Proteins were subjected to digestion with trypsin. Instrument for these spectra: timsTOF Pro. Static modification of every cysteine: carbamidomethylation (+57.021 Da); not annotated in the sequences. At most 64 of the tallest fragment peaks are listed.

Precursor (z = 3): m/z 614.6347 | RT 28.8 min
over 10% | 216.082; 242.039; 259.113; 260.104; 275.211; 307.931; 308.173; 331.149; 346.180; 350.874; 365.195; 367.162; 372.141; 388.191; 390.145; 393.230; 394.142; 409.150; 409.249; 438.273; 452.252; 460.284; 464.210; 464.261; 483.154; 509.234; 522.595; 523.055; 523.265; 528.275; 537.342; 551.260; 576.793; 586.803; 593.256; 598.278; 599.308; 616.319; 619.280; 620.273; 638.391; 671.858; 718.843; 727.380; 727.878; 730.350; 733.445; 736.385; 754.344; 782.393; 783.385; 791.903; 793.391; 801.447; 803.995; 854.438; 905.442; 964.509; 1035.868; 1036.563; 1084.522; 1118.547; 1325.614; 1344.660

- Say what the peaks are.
  y2+ +KK	275.21
y3+ +Y	438.27
y4+ +V	537.34
y5+ +T	638.39
y6+ +Y	801.45
y7+ +Y	964.51
y9++ +HA	586.80
y11++ +IG	671.86
y12++ +E	736.39
y12-H2O++	727.38
y12-NH3++	727.88
y13-NH3++	791.90
b4-NH3+	483.15
int. IGH	308.17

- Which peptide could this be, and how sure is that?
  (-17.03)-QMQEIGHAYYTVYKK - 99%

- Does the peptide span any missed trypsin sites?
  The sequence shows 1: after K14.

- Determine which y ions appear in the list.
  y2, y3, y4, y5, y6, y7, y9, y11 and y12.